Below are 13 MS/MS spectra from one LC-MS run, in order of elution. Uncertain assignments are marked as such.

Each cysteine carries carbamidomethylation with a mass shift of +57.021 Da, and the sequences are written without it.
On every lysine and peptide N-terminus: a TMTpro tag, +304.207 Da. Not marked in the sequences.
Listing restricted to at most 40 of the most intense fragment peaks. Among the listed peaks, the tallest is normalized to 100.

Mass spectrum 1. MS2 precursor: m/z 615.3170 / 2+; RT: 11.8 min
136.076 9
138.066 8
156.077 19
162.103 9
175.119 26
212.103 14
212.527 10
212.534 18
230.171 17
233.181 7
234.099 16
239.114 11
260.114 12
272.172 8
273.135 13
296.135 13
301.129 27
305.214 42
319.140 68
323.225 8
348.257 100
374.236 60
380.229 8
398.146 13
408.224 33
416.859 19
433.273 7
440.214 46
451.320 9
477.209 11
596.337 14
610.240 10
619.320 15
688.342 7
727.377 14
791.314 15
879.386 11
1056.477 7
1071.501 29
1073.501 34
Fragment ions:
y1 +R 175.119
b2 +GA 433.273
b3 +Y 596.337
b4 +M 727.377
Y immonium 136.076
cleaved tag 305.214
Leading candidate: GAYMAQER (65%); other (35%)

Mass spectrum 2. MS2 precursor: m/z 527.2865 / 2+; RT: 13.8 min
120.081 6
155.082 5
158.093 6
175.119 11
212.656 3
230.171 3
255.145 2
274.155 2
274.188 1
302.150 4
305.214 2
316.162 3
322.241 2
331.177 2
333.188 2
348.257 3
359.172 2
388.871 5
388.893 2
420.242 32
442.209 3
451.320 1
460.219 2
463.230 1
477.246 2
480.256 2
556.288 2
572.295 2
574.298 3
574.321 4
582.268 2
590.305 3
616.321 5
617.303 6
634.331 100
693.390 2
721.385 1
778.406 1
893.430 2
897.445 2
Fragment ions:
y1 +R 175.119
y3 +GT 333.188
y4 +F 480.256
y6 +PG 634.331
b1 +D 420.242
b3 +PG 574.321
b4 +F 721.385
b5 +G 778.406
y1-NH3 158.093
y3-NH3 316.162
y4-NH3 463.230
y6-H2O 616.321
y6-NH3 617.303
a4 693.390
internal-PG 155.082
internal-PGF 302.150
internal-PGFG 359.172
internal-PGFGT 460.219
F immonium 120.081
cleaved tag 305.214
Leading candidate: DPGFGTR (75%); other (25%)

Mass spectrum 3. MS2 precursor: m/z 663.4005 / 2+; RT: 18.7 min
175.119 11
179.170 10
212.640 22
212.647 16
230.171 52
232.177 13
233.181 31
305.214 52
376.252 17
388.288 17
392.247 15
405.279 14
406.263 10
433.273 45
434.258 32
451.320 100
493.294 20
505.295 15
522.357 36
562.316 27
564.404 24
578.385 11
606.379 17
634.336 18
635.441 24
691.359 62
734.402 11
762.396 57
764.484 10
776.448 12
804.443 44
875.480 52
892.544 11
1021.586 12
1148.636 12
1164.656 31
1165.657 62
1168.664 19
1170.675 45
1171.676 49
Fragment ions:
y1 +K 451.320
y2 +A 522.357
y3 +I 635.441
y4 +E 764.484
b1 +A 376.252
b2 +E 505.295
b3 +G 562.316
b4 +E 691.359
b5 +I 804.443
b6 +A 875.480
a5 776.448
cleaved tag 305.214
Leading candidate: AEGEIAK (90%)

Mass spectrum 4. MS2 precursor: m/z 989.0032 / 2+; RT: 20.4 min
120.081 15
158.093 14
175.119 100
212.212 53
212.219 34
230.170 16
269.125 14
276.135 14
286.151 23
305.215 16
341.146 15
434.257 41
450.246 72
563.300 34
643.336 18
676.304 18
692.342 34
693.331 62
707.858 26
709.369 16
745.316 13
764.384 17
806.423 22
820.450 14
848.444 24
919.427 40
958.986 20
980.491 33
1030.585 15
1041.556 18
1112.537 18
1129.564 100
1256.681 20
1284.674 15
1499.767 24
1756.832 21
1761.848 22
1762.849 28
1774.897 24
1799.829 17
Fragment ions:
y1 +R 175.119
y3 +FQ 450.246
y5 +NE 693.331
y7 +PE 919.427
y9 +PL 1129.564
y10++ +R 643.336
y11++ +E 707.858
b1 +E 434.257
b2 +E 563.300
b3 +E 692.342
b4 +R 848.444
b8 1284.674
b10++ +NE 764.384
y1-NH3 158.093
y2-NH3 286.151
y5-NH3 676.304
y9-NH3 1112.537
b6-NH3 1041.556
a4 820.450
a8 1256.681
p-NH3++ 980.491
internal-FQ 276.135
internal-PEN 341.146
internal-PENEFQ 745.316
F immonium 120.081
cleaved tag 305.215
Leading candidate: EEERPLPENEFQR (99%)
From protein: Potassium voltage-gated channel subfamily A member 2 (Kcna2, P63142)

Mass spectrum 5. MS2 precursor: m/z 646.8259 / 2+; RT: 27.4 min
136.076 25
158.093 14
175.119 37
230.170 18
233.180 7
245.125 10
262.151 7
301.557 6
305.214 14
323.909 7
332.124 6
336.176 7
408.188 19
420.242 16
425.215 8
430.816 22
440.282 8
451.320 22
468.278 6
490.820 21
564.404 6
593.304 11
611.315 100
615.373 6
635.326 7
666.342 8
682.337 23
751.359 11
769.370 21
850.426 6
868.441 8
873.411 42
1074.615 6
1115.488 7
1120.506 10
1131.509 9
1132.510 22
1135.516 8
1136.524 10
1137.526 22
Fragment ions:
y1 +R 175.119
y2 +S 262.151
y3 +Y 425.215
y5 +SV 611.315
y7 +FD 873.411
b1 +D 420.242
b3 +FD 682.337
b4 +S 769.370
b5 +V 868.441
y1-NH3 158.093
y2-NH3 245.125
y3-NH3 408.188
y5-H2O 593.304
b4-H2O 751.359
b5-H2O 850.426
Y immonium 136.076
cleaved tag 305.214
Leading candidate: DFDSVYSR (99%)
From protein: Small G protein signaling modulator 3 (Sgsm3, Q6P6R7)

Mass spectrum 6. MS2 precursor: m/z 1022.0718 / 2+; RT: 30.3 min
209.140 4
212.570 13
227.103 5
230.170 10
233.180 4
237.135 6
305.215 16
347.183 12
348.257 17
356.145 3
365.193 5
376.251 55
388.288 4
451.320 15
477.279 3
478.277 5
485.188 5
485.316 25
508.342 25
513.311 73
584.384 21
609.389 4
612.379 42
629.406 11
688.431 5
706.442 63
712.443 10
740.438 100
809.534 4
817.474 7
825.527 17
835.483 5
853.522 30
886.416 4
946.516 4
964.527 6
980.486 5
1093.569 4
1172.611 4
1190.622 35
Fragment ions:
y1 +K 451.320
y2 +G 508.342
y3 +T 609.389
y4 +P 706.442
y5 +E 835.483
y6 +E 964.527
y7 +E 1093.569
y8 +P 1190.622
b1 +A 376.251
b2 +H 513.311
b3 +V 612.379
b4 +Q 740.438
b5 +I 853.522
y4-H2O 688.431
y5-H2O 817.474
y6-H2O 946.516
y8-H2O 1172.611
a1 348.257
a2 485.316
a3 584.384
a4 712.443
a5 825.527
internal-HV-CO 209.140
internal-PE 227.103
internal-HV 237.135
internal-PEE 356.145
internal-HVQ 365.193
internal-HVQI 478.277
internal-PEEE 485.188
cleaved tag 305.215
Leading candidate: AHVQIPEEEPTGK (99%)
From protein: Protein piccolo (Pclo, Q9JKS6)

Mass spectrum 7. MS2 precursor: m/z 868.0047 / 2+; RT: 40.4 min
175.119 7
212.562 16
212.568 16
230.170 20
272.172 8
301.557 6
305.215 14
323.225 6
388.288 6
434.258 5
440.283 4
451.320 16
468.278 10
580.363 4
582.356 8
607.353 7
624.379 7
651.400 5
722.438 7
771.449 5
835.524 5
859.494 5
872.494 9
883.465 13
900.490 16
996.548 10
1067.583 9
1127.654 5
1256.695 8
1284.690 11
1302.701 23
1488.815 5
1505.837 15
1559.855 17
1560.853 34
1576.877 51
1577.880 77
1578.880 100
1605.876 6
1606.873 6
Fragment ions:
y1 +K 451.320
y2 +E 580.363
y3 +A 651.400
y4 +A 722.438
y5 +I 835.524
b1 +Y 468.278
b2 +R 624.379
b3 +F 771.449
b4 +E 900.490
b8 1284.690
b2-NH3 607.353
b4-NH3 883.465
b5-NH3 996.548
b6-NH3 1067.583
a1 440.283
a4 872.494
a8 1256.695
p-NH3++ 859.494
cleaved tag 305.215
Leading candidate: YRFEIAAEK (99%)

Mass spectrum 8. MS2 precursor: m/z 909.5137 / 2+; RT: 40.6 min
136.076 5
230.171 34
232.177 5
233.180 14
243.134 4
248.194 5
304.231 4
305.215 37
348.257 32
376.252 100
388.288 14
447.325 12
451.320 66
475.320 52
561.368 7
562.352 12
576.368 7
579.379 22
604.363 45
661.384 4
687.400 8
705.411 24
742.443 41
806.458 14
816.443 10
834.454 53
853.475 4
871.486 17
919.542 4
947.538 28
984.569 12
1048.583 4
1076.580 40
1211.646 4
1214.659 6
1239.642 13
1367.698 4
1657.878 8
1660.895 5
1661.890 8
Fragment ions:
y1 +K 451.320
y2 +Q 579.379
y3 +Y 742.443
y4 +E 871.486
y5 +L 984.569
y7 +TE 1214.659
b1 +A 376.252
b2 +V 475.320
b3 +E 604.363
b4 +T 705.411
b5 +E 834.454
b6 +L 947.538
b7 +E 1076.580
b8 +Y 1239.642
b9 +Q 1367.698
y2-H2O 561.368
y2-NH3 562.352
y4-H2O 853.475
b4-H2O 687.400
b5-H2O 816.443
a1 348.257
a2 447.325
a3 576.368
a5 806.458
a6 919.542
a7 1048.583
a8 1211.646
internal-EL 243.134
Y immonium 136.076
cleaved tag 305.215
Leading candidate: AVETELEYQK (99%)
From protein: Disheveled-associated activator of morphogenesis 1 (Daam1, A0A8I6GM04)

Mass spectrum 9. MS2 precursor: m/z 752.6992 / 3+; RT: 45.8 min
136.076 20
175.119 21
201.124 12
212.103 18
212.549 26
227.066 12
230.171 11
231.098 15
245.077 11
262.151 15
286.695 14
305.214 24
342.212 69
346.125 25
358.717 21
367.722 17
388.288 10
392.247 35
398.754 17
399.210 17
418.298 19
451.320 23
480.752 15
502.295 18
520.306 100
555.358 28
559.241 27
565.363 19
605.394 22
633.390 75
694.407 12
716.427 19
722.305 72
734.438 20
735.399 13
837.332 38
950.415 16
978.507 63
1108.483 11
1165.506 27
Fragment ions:
y1 +R 175.119
y2 +S 262.151
y3 +H 399.210
y4 +C 559.241
y5 +Y 722.305
y6 +D 837.332
y7 +L 950.415
y9 +GT 1108.483
y10 +G 1165.506
b1 +S 392.247
b2 +Q 520.306
b3 +L 633.390
b4 +T 734.438
b6 +ED 978.507
b2-H2O 502.295
b4-H2O 716.427
a3 605.394
internal-ED-H2O 227.066
internal-TE 231.098
internal-ED 245.077
internal-TED 346.125
Y immonium 136.076
cleaved tag 305.214
Leading candidate: SQLTEDLGGTLDYCHSR (99%)
From protein: Guanine nucleotide exchange factor DBS (Mcf2l, Q63406)

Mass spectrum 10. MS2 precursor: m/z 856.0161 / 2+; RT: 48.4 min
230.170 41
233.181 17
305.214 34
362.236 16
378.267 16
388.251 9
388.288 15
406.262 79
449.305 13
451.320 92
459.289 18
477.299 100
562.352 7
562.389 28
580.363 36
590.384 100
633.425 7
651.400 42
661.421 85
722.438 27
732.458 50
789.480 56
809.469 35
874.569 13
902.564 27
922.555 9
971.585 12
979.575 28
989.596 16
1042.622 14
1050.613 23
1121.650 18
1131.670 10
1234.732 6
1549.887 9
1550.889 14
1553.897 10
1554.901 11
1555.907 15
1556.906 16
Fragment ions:
y1 +K 451.320
y2 +E 580.363
y3 +A 651.400
y4 +A 722.438
y5 +S 809.469
y6 +L 922.555
y7 +G 979.575
y8 +A 1050.613
y9 +A 1121.650
y10 +L 1234.732
b1 +T 406.262
b2 +A 477.299
b3 +L 590.384
b4 +A 661.421
b5 +A 732.458
b6 +G 789.480
b7 +L 902.564
b8 +S 989.596
b10 +AA 1131.670
y2-H2O 562.352
b2-H2O 459.289
b8-H2O 971.585
b9-H2O 1042.622
a1 378.267
a2 449.305
a3 562.389
a4 633.425
a7 874.569
cleaved tag 305.214
Leading candidate: TALAAGLSAAEK (99%)
From protein: Coiled-coil domain-containing protein 93 (Ccdc93, Q5BJT7)

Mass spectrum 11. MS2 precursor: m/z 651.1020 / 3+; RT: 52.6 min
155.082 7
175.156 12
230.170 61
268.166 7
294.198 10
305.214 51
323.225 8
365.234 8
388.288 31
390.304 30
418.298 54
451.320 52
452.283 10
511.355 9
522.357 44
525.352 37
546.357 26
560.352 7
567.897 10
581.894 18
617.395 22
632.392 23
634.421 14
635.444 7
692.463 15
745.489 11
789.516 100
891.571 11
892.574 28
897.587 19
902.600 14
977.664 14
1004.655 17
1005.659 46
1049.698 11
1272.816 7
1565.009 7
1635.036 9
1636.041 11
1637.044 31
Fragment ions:
y1 +K 451.320
y2 +A 522.357
y3 +I 635.444
y4 +G 692.463
y5 +P 789.516
y6 +L 902.600
b1 +I 418.298
b2 +Q 546.357
b3 +A 617.395
b4 +K 1049.698
b4++ 525.352
b5++ +L 581.894
a1 390.304
internal-PG 155.082
internal-LPG 268.166
internal-QAKL 745.489
cleaved tag 305.214
Leading candidate: IQAKLPGIAK (99%)
From protein: Reticulon-3 (Rtn3, Q6RJR6)

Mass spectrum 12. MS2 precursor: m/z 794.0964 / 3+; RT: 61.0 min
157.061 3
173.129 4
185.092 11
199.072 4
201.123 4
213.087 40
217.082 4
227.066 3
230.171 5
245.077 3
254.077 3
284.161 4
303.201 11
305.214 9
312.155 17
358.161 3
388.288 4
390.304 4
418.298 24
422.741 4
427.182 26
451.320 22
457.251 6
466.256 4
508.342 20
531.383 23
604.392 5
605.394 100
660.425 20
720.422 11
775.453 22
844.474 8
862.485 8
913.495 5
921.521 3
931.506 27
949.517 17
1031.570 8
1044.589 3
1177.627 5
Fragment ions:
y1 +K 451.320
y2 +G 508.342
y3 +P 605.394
y3++ 303.201
y4 +D 720.422
y7 +PDV 1031.570
b1 +L 418.298
b2 +L 531.383
b3 +E 660.425
b4 +D 775.453
b5 +S 862.485
b6 +S 949.517
b8 +LD 1177.627
b5-H2O 844.474
b6-H2O 931.506
b7-H2O 1044.589
a1 390.304
a6 921.521
internal-SL-CO 173.129
internal-PD-CO 185.092
internal-DT-H2O 199.072
internal-SL 201.123
internal-PD 213.087
internal-DT 217.082
internal-ED-H2O 227.066
internal-ED 245.077
internal-PDV 312.155
internal-LED 358.161
internal-PDVD 427.182
cleaved tag 305.214
Leading candidate: LLEDSSLDTAPDVDPGK (99%)
From protein: RAS protein activator like 1 (Rasal1, D3ZHY9)

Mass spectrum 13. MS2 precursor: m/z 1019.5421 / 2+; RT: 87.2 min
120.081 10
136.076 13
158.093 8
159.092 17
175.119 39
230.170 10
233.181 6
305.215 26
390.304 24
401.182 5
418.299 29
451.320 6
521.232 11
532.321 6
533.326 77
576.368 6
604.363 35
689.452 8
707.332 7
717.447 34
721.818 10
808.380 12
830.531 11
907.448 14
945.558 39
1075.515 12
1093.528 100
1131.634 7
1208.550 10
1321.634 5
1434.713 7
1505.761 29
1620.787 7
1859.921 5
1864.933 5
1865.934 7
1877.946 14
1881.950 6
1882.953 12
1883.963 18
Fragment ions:
y1 +R 175.119
y5 521.232
y7 +SV 707.332
y8 +T 808.380
y9 +V 907.448
y10 +W 1093.528
y11 +D 1208.550
y12 +L 1321.634
y13 +L 1434.713
y14 +A 1505.761
y15 +D 1620.787
b1 +I 418.299
b2 +D 533.326
b3 +A 604.363
b4 +L 717.447
b5 +L 830.531
b6 +D 945.558
b7 +W 1131.634
y1-NH3 158.093
y10-H2O 1075.515
a1 390.304
a3 576.368
a4 689.452
internal-DWV 401.182
W immonium 159.092
cleaved tag 305.215
Leading candidate: IDALLDWVTSVGSSDR (99%)
From protein: Microtubule-actin cross-linking factor 1 (Macf1, D3ZHV2)

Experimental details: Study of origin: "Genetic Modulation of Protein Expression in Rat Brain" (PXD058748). The sample was sourced from Rattus norvegicus. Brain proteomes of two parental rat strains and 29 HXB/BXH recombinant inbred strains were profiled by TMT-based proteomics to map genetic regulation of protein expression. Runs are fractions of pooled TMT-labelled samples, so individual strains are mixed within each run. Sample conditions: material: whole brain. Enzymatic digestion was performed using trypsin. The mass spectrometer used was Orbitrap Fusion, with HCD as the fragmentation method.